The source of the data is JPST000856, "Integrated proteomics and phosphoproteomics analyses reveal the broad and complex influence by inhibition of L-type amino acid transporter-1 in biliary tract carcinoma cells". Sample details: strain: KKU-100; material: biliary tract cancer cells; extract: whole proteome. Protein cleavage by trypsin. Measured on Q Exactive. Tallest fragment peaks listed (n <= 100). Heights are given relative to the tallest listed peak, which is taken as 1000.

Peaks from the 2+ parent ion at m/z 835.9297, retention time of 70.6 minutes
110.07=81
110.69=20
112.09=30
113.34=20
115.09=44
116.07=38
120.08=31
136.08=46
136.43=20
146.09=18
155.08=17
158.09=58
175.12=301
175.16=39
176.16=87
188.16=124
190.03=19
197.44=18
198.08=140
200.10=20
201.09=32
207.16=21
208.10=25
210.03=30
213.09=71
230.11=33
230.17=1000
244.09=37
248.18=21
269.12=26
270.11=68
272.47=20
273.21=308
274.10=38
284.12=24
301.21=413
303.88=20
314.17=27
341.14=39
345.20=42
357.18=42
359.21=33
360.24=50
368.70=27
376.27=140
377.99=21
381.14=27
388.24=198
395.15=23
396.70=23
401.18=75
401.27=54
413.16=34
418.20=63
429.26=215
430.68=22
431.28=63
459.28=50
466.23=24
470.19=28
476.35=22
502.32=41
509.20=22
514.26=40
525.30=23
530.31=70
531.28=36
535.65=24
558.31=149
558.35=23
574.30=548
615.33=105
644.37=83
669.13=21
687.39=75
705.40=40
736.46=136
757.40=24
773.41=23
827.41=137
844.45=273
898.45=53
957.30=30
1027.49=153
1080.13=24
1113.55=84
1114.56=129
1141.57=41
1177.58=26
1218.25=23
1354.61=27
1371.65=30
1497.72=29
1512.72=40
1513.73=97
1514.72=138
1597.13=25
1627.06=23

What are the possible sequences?
(tmt)-AQEGPDAEIIGGER [high, 99%]

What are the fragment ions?
112.09	Imm-R-NH3
158.09	y1-NH3
175.12	y1
230.17	tag ion
244.09	GGE internal
270.11	GPD internal
273.21	a1
284.12	EGP internal
301.21	b1
314.17	AEI internal
341.14	GPDA internal
357.18	IGGE internal
401.18	y4-NH3
401.27	a2
413.16	PDAE internal
418.20	y4
429.26	b2
514.26	y5-NH3
530.31	a3
531.28	y5
558.31	b3
615.33	b4
644.37	y6
773.41	y7
827.41	b6
844.45	y8
898.45	b7
1027.49	b8
1113.55	y11

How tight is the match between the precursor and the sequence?
Error in ppm: -1.5 (calculated m/z 835.9310).